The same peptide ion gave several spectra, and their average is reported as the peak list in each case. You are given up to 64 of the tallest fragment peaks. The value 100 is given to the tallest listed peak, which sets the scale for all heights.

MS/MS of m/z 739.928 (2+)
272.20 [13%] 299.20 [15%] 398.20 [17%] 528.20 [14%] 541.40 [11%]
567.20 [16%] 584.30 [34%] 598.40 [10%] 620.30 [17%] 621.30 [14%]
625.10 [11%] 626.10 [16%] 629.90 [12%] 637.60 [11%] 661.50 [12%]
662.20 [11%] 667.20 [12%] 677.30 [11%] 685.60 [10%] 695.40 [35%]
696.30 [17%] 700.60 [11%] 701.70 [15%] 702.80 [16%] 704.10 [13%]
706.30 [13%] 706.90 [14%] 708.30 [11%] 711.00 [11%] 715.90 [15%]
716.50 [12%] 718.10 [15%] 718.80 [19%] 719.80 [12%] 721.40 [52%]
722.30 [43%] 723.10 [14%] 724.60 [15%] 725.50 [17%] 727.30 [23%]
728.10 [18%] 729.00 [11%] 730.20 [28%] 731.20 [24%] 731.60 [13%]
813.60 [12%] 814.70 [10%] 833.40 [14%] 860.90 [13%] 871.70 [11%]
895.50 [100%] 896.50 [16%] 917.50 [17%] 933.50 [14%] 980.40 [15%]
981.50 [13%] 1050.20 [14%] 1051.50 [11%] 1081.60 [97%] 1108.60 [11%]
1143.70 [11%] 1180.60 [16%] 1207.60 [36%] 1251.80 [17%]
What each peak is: 272.20 y2; 598.40 y6; 895.50 y9; 1081.60 y10; 1180.60 y11; 1251.80 y12; 299.20 b3; 398.20 b4; 584.30 b5; 1051.50 b10; 1108.60 b11; 1207.60 b12; 567.20 b5-NH3; 541.40 y5 or y10^2; 896.50 y9 iso1
Likeliest peptide: NIAVWPLSGLGVPR
Reliability: near certain
Mods: none | Elemental formula: C69H111N19O17 | Cleavages seen: 8 of 13 | Order not fixed by the main ion series: N1-I2, P6-S8, G9-L10, P13-R14

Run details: Material from Rattus norvegicus was analysed. The peptide ions were fragmented by CID. Fragment tolerance: 0.5 m/z.